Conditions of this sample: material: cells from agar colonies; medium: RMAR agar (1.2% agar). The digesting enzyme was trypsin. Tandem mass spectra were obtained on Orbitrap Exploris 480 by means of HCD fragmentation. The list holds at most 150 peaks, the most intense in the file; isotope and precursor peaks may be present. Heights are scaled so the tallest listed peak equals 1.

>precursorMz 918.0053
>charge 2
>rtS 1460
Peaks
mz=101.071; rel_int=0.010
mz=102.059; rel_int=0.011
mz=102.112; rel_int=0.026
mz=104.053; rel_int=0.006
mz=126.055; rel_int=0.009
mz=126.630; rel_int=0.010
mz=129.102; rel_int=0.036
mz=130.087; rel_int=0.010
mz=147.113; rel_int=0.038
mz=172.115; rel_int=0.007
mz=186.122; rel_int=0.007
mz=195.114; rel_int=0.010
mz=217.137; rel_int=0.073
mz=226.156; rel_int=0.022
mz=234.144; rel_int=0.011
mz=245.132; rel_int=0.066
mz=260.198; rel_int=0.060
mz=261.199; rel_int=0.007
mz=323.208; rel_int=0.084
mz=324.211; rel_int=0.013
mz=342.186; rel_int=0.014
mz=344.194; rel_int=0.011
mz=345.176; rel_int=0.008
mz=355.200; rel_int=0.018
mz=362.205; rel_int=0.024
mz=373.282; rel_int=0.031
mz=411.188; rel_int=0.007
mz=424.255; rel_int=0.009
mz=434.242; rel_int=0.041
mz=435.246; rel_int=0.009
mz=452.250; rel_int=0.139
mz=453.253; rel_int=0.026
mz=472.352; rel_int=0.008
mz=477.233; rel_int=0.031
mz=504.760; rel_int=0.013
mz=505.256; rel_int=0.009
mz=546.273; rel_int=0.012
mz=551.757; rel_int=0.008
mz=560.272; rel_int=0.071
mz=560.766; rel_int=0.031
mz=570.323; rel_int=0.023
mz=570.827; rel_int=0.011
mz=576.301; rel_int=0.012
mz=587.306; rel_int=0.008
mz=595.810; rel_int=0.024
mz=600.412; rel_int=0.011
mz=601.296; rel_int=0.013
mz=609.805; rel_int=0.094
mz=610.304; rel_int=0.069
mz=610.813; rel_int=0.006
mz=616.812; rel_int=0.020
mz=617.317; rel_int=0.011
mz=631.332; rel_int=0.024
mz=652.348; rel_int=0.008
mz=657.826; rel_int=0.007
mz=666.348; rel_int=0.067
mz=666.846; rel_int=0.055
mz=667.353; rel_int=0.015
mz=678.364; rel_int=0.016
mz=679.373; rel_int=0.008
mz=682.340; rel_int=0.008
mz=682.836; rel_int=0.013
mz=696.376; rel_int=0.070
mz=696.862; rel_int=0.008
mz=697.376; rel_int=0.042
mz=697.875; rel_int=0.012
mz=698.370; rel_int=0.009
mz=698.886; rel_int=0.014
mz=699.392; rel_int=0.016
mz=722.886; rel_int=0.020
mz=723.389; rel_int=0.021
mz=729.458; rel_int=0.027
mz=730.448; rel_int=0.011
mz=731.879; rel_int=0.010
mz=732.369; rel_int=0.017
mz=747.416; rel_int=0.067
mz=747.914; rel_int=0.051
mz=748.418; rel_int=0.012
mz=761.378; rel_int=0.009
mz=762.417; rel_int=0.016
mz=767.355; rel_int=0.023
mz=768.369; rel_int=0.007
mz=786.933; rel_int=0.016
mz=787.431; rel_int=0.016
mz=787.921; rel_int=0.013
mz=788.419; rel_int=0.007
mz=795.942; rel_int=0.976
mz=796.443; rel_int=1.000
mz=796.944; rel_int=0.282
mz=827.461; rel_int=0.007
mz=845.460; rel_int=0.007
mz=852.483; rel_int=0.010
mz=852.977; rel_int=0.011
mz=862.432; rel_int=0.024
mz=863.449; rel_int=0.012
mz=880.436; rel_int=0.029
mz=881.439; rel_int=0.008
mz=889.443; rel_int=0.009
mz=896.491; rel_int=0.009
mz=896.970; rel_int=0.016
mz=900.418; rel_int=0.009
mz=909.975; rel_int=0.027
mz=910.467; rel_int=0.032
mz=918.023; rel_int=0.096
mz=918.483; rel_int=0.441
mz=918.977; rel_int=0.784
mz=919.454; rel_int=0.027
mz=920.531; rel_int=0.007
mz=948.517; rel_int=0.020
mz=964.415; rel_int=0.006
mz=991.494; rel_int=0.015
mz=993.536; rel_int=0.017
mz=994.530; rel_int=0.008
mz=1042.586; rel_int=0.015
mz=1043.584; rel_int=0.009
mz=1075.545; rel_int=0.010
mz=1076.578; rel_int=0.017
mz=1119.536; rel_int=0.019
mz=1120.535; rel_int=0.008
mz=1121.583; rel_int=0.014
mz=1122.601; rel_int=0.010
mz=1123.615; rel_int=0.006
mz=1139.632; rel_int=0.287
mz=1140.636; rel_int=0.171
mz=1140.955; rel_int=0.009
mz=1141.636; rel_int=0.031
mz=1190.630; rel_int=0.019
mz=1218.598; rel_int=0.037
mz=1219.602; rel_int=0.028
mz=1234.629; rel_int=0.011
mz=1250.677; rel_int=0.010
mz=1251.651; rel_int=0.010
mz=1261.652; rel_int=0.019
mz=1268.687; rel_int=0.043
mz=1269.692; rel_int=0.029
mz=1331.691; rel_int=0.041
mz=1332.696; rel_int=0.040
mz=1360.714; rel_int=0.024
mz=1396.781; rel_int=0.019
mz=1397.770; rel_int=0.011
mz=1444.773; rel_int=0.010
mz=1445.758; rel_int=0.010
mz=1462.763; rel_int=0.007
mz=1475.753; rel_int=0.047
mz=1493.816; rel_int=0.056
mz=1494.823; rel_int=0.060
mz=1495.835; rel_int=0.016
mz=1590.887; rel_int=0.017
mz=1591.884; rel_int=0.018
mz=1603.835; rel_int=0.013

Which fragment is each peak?
101.071 -> immonium Q, 104.053 -> immonium M, 129.102 -> y1-H2O, 130.087 -> y1-NH3, 147.113 -> y1, 195.114 -> int PP, 217.137 -> a2, 226.156 -> int PK, 245.132 -> b2, 260.198 -> y2, 261.199 -> y2 isotope, 323.208 -> int PPK, 324.211 -> int PPK isotope, 342.186 -> b3, 355.200 -> int PKE, 373.282 -> y3, 411.188 -> int PPTD, 452.250 -> int PPKE, 453.253 -> int PPKE isotope, 472.352 -> y4, 570.323 -> y10++, 570.827 -> y10++ isotope, 600.412 -> y5, 678.364 -> b6-H2O, 679.373 -> b6-H2O isotope, 682.340 -> b12++, 682.836 -> b12++ isotope, 696.376 -> b6, 697.376 -> b6 isotope, 698.886 -> y12++, 699.392 -> y12++ isotope, 729.458 -> y6, 731.879 -> b13++, 747.416 -> y13++, 747.914 -> y13++ isotope, 748.418 -> y13++ 2nd isotope, 786.933 -> y14-H2O++, 787.431 -> y14-H2O++ isotope, 795.942 -> y14++, 796.443 -> y14++ isotope, 796.944 -> y14++ 2nd isotope, 827.461 -> y7-NH3, 852.483 -> y15++, 1042.586 -> y9, 1043.584 -> y9 isotope, 1122.601 -> y10-NH3, 1123.615 -> y10-NH3 isotope, 1139.632 -> y10, 1140.636 -> y10 isotope, 1141.636 -> y10 2nd isotope, 1218.598 -> b11-NH3, 1219.602 -> b11-NH3 isotope, 1250.677 -> y11-H2O, 1251.651 -> y11-NH3, 1268.687 -> y11, 1269.692 -> y11 isotope, 1396.781 -> y12, 1493.816 -> y13, 1494.823 -> y13 isotope, 1495.835 -> y13 2nd isotope, 1590.887 -> y14, 1591.884 -> y14 isotope

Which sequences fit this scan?
MLPPKEPPTDEQVILK
P(correct): 0.99
Next best: none